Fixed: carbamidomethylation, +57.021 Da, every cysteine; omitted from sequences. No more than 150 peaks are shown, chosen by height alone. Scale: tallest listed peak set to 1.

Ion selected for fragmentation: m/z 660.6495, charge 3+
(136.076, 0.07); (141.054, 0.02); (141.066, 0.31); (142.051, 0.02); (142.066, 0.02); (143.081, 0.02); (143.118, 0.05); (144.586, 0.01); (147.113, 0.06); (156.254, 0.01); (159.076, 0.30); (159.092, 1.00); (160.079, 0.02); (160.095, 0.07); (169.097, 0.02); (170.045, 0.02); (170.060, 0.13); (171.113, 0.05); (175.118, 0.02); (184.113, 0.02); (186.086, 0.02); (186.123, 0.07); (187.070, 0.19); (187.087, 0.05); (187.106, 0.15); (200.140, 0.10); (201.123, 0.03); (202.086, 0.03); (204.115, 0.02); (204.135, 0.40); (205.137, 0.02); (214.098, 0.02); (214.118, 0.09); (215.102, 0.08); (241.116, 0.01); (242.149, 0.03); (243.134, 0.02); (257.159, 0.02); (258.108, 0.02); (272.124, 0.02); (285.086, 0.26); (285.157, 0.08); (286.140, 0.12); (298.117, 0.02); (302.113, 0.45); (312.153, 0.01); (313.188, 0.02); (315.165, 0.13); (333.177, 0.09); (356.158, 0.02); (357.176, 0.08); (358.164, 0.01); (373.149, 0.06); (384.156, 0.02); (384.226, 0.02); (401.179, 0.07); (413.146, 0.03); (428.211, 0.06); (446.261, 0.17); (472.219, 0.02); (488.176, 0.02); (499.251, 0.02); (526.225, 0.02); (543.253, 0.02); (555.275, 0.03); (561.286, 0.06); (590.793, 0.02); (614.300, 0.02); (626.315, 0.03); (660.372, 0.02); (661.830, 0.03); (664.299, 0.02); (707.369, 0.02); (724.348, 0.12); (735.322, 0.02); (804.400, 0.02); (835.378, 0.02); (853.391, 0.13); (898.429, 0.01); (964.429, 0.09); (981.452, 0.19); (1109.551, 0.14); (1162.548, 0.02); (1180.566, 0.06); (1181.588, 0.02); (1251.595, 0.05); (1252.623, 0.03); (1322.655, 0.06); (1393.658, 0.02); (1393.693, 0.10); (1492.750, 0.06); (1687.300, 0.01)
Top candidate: GEWDVAAAAKQEYDLEGK (prob. 0.99)
Error: -0.3 ppm
Intensity explained: 77%
Backbone bonds with an ion: 16 of 17
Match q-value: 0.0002
Precursor neutral mass: 1978.927 Da
Residues the ladder does not order: G1-E2
Interpreted peaks: immonium Y 136.08; int. AA 143.08; int. VA-CO 143.12; y1 147.11; a2 159.08; immonium W 159.09; a2 isotope 160.08; immonium W isotope 160.10; int. VA 171.11; y2-H2O 186.12; b2 187.07; y2-NH3 187.11; int. AK 200.14; y2 204.14; y2 isotope 205.14; int. AAA 214.12; int. DV 215.10; int. VAA 242.15; int. LE 243.13; int. KQ 257.16; int. QE 258.11; int. AAAA 285.16; int. DVA 286.14; int. WD 302.11; int. VAAA 313.19; y3-H2O 315.17; y3 333.18; int. DVAA 357.18; b3 373.15; int. WDV 401.18; y4 446.26; int. WDVA 472.22; b4 488.18; y9++ 555.28; y5 561.29; y10++ 590.79; y11++ 626.32; y6 724.35; y15++ 804.40; y7-H2O 835.38; y7 853.39; y8-NH3 964.43; y8 981.45; y9 1109.55; y10 1180.57; y12 1322.66; y13 1393.69; y14 1492.75

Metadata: Sampled organism(s): Verticillium dahliae JR2. The sample: strain: JR2; material: mycelium; medium: potato dextrose medium; time: 5 days growth; extract: GFP-Trap pull-down eluate. Proteolysis: trypsin. The measurements were made on Q Exactive HF. Processing: isotope clusters collapsed and converted to charge 1; other peaks left as measured.